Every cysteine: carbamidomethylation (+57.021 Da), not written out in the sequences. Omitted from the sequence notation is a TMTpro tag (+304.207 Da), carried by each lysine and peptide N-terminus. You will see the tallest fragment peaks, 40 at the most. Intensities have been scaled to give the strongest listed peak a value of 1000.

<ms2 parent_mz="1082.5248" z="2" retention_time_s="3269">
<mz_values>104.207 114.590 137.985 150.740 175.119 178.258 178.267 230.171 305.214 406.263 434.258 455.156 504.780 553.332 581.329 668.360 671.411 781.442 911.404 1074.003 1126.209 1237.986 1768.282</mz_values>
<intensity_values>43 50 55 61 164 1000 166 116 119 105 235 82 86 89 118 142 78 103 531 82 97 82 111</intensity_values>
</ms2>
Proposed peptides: {"EFSLTQNEPGSSNMYR": "90%"}
PTMs: only the fixed ones | Formula: C86[13C]7H143N23[15N]2O32S | Theoretical neutral mass: 2163.0227 Da | Share of listed intensity explained: 45% | Bonds covered: 6 of 15 | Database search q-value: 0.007 | Protein: Isoform 3 of Titin (Ttn, A2ASS6-3) | Residues the ladder does not order: T5-E8, P9-Y15
Ion assignments:
y1+: 175.119
y8+: 911.404
b1+: 434.258
b2+: 581.329
b3+: 668.360
b4+: 781.442
a1+: 406.263
a2+: 553.332
precursor-NH3++: 1074.003
intact tag: 305.214

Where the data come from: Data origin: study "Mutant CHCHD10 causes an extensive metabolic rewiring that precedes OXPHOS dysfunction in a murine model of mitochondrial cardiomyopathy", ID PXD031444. The sample analysed here came from Mus musculus. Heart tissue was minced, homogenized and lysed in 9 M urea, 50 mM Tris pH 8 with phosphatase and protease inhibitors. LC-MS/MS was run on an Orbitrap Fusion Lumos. Cleavage enzyme: trypsin. Fragment spectra were generated by HCD and measured on Orbitrap Fusion Lumos.